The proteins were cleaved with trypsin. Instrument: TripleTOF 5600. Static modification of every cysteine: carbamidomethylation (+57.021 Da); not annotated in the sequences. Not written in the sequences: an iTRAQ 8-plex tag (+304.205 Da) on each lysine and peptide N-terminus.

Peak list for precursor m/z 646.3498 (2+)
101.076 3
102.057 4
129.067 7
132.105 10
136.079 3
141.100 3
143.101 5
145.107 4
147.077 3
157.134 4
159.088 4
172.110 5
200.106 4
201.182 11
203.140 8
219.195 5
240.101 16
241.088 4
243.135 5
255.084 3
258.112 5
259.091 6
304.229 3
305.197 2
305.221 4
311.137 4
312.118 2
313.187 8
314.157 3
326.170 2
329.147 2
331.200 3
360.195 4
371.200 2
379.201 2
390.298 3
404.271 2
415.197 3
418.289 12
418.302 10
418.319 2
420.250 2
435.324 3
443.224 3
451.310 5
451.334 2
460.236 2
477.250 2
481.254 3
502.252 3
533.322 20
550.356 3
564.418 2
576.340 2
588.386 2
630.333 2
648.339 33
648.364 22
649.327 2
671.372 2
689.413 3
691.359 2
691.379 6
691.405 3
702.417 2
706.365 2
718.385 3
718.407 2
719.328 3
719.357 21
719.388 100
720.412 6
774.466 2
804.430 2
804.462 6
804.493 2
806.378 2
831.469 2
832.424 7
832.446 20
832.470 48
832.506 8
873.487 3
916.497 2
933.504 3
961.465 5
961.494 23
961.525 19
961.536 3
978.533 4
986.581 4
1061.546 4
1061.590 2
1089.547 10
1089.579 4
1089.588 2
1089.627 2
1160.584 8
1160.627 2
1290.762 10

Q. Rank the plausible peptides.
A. IDDAIEQAI, confident

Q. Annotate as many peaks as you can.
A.
E immonium: 102.057
y2+: 203.140
EQA-H2O internal: 311.137
y3-H2O+: 313.187
EQA internal: 329.147
y3+: 331.200
a1+: 390.298
b1+: 418.302
y4+: 460.236
b2+: 533.322
b3-H2O+: 630.333
b3+: 648.339
b4+: 719.388
b5+: 832.470
b6+: 961.525
a7+: 1061.590
b7+: 1089.579
b8+: 1160.627